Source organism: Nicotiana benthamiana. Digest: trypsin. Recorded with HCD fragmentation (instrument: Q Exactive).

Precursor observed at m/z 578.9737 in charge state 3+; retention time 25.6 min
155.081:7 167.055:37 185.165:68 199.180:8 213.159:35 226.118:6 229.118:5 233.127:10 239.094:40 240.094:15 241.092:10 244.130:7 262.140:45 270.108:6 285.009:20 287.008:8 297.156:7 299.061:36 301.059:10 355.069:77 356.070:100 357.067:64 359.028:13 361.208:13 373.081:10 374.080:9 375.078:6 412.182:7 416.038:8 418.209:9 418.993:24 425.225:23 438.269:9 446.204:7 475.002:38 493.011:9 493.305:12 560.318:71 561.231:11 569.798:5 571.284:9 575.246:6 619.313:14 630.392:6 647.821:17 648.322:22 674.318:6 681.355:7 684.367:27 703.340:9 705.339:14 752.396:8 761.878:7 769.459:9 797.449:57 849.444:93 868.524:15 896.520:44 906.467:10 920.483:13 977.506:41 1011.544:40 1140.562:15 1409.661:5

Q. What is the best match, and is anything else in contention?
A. VLIDGPYGAPAQDYKK
Conf.: 99%

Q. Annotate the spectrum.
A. y7 (849.444), a2 (185.165), y9 (977.506), b2 (213.159), y7++ (425.225), y12++ isotope (648.322), y12++ (647.821), y10 (1140.562), y11++ (619.313), y13++ (705.339), y8 (920.483), int(PAQDYK) (703.340), y3 (438.269), y6 (752.396), int(PAQ) (297.156), y14++ (761.878), y5 (681.355), int(PAQD) (412.182), int(GAP) (226.118), int(PAQDY) (575.246), int(DGP) (270.108), y13 (1409.661)

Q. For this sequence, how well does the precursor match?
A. m/z calculated: 578.9736. Resulting error: +0.3 ppm.